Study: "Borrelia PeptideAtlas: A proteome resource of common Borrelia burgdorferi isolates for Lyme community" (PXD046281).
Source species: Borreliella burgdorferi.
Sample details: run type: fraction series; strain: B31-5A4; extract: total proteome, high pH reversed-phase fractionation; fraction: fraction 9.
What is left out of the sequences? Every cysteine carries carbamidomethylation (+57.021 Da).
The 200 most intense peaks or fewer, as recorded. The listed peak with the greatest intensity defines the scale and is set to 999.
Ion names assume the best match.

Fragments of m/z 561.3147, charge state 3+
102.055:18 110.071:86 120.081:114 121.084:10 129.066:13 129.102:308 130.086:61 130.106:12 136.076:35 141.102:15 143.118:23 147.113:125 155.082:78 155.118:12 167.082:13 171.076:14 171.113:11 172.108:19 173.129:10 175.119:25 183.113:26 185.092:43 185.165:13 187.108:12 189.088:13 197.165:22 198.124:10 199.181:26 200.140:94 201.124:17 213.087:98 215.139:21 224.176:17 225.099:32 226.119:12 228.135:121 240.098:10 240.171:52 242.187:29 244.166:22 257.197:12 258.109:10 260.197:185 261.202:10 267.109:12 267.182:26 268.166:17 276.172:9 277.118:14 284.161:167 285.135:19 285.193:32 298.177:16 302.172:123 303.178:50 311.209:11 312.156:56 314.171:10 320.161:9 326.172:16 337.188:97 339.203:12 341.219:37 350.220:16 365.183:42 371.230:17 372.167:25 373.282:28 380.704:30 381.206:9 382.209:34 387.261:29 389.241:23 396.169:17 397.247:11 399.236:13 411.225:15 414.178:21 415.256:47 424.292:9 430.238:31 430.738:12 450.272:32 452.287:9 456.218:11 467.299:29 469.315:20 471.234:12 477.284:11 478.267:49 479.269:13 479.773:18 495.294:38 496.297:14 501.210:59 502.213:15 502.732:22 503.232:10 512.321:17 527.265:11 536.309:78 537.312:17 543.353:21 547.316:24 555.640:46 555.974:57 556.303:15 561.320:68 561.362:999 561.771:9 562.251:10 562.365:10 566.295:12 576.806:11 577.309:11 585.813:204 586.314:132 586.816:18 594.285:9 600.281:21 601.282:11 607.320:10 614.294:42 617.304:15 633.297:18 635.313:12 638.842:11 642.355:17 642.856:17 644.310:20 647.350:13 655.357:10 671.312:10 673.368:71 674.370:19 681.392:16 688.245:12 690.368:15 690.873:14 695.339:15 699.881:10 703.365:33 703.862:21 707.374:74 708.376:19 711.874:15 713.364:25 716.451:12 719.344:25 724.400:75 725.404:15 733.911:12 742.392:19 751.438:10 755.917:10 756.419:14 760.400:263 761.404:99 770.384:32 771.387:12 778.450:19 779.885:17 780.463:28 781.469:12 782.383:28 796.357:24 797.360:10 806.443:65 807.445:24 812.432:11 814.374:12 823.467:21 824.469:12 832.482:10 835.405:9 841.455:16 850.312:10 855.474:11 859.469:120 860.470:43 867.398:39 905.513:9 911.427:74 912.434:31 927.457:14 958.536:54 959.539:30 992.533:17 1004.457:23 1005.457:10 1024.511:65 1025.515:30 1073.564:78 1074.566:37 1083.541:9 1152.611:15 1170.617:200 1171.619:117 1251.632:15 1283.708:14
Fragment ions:
102.055	immonium E
110.071	immonium H
120.081	immonium F
121.084	immonium F 13C
129.102	y1-H2O
130.086	y1-NH3
130.106	y1-H2O 13C
143.118	a1
147.113	y1
171.113	b1
185.092	internal PD-CO
187.108	internal VS
213.087	internal PD
225.099	internal SH
242.187	y2-H2O
260.197	y2
261.202	y2 13C
277.118	internal FE
285.135	internal HF
312.156	internal PDV
314.171	internal DVV
326.172	internal N(deam)LP
337.188	y5++
371.230	a3
372.167	internal SHF
380.704	y6++
381.206	y6++ 13C
389.241	y3
396.169	internal HFE-H2O
411.225	internal PDVV
414.178	internal HFE
430.238	y7++
430.738	y7++ 13C
471.234	internal VSHF
479.773	y8++
501.210	internal SHFE
502.213	internal SHFE 13C
527.265	internal HFEI
536.309	y4
537.312	y4 13C
555.640	precursor-NH3+++
555.974	precursor-NH3+++ 13C
556.303	precursor-NH3+++ 13C2
576.806	y10-H2O++
577.309	y10-H2O++ 13C
585.813	y10++
586.314	y10++ 13C
586.816	y10++ 13C2
635.313	internal PDVVSH
642.355	y11++
642.856	y11++ 13C
647.350	b11++
655.357	y5-H2O
673.368	y5
674.370	y5 13C
711.874	b12++
742.392	y6-H2O
760.400	y6
761.404	y6 13C
841.455	y7-H2O
859.469	y7
860.470	y7 13C
958.536	y8
959.539	y8 13C
992.533	b9-NH3
1073.564	y9
1074.566	y9 13C
1152.611	y10-H2O
1170.617	y10
1171.619	y10 13C
1283.708	y11
Proposed sequence: (ac)-KIN(deam)LPDVVSHFEIK
Confidence: 90%
PTMs: acetylation on the N-terminus and deamidation on N3
Formula: C78H124N18O23
Monoisotopic mass: 1680.9087 Da
Error: +8.1 ppm
Explained intensity: 46%
Precursor neutral mass: 1680.922 Da
Residues whose order the peaks leave open: I2-N3